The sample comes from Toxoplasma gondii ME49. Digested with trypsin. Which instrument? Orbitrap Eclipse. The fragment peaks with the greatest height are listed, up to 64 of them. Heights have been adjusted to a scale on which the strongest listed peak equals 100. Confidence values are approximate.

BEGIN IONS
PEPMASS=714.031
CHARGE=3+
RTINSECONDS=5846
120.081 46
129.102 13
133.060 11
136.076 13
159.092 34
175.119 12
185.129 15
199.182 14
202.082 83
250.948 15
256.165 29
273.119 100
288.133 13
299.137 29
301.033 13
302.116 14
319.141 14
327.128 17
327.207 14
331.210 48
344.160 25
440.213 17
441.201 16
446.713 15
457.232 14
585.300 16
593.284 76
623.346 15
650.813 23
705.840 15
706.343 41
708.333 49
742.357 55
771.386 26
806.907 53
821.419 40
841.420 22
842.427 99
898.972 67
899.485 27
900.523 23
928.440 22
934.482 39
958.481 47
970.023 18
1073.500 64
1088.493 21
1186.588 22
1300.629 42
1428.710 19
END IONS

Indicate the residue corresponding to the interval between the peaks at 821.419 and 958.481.
Here the gap is 137.062, a match for histidine (H) with its residue mass of 137.059.

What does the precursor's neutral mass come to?
The m/z less the proton mass (1.00728), all multiplied by 3, is 2139.071 Da.

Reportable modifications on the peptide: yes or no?
No.

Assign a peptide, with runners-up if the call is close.
SNAALAAIQNLDHIDFDVGR, 0.99

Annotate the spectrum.
273.119 [b3]; 842.427 [y15^2]; 202.082 [b2]; 898.972 [y16^2]; 1073.500 [y9]; 806.907 [y14^2]; 708.333 [y6]; 331.210 [y3]; 958.481 [y8]; 120.081 [immonium F]; 1300.629 [y11]; 706.343 [y12-NH3^2]; 821.419 [y7]; 934.482 [y17^2]; 256.165 [internal AAL]; 771.386 [y13^2]; 344.160 [b4]; 650.813 [y11^2]; 1186.588 [y10]; 1428.710 [y12]; 970.023 [y18^2]; 440.213 [b5-NH3]; 327.128 [b4-NH3]; 185.129 [internal AL]; 705.840 [y12-H2O^2]; 457.232 [b5]; 175.119 [y1]